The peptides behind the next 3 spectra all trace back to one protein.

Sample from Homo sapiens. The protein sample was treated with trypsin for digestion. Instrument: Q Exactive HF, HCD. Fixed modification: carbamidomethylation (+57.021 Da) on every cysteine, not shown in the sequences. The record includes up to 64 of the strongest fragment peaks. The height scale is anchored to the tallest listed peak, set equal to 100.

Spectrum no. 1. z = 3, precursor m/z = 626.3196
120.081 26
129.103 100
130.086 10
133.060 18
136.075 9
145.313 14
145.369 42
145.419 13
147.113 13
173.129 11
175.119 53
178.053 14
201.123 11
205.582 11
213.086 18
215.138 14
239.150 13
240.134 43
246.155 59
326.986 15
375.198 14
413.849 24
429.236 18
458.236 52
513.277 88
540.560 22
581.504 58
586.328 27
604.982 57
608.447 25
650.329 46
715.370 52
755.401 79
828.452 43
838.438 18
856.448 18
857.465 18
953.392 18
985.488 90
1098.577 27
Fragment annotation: 175.119 -> y1; 246.155 -> y2; 375.198 -> y3; 650.329 -> y5; 513.277 -> b4; 755.401 -> b6; 856.448 -> b7; 985.488 -> b8; 1098.577 -> b9; 458.236 -> y4-64; 586.328 -> y5-64; 715.370 -> y6-64; 838.438 -> b7-18; 828.452 -> a7; 604.982 -> p-64^3
Hits: {"RIQDLETELEKM[Oxidation]EAR": 0.99}

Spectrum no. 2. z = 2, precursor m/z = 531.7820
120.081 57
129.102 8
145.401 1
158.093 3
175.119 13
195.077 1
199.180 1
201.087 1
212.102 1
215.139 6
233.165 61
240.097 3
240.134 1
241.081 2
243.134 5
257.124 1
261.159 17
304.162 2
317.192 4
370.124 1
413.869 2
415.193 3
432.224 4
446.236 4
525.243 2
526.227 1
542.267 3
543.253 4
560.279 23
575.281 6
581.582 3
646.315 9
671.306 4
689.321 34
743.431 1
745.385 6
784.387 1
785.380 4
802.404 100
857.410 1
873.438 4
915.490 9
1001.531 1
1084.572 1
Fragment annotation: 175.119 -> y1; 304.162 -> y2; 432.224 -> y3; 560.279 -> y4; 689.321 -> y5; 802.404 -> y6; 915.490 -> y7; 261.159 -> b2; 158.093 -> y1-17; 415.193 -> y3-17; 542.267 -> y4-18; 543.253 -> y4-17; 671.306 -> y5-18; 785.380 -> y6-17; 233.165 -> a2; 215.139 -> int LE-28; 243.134 -> int LE; 257.124 -> int QQ; 120.081 -> F immonium
Hits: {"FILEQQER": 0.99}

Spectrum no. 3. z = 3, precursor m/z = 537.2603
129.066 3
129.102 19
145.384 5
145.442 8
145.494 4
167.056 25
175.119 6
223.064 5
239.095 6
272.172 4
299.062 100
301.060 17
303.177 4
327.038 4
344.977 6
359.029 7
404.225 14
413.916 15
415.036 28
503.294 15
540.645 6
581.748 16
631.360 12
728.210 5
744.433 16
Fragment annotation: 175.119 -> y1; 303.177 -> y2; 404.225 -> y3; 503.294 -> y4; 631.360 -> y5; 744.433 -> y6
Hits: {"QEGM[Oxidation]EM[Oxidation]KLQVTQR": 0.99}

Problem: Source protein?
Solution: Hyaluronan mediated motility receptor (HMMR, O75330).

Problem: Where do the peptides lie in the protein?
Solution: RIQDLETELEKMEAR (104-118), QEGMEMKLQVTQR (188-200), FILEQQER (325-332).

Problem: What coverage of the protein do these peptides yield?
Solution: Out of 724 residues, 36; that is 5%.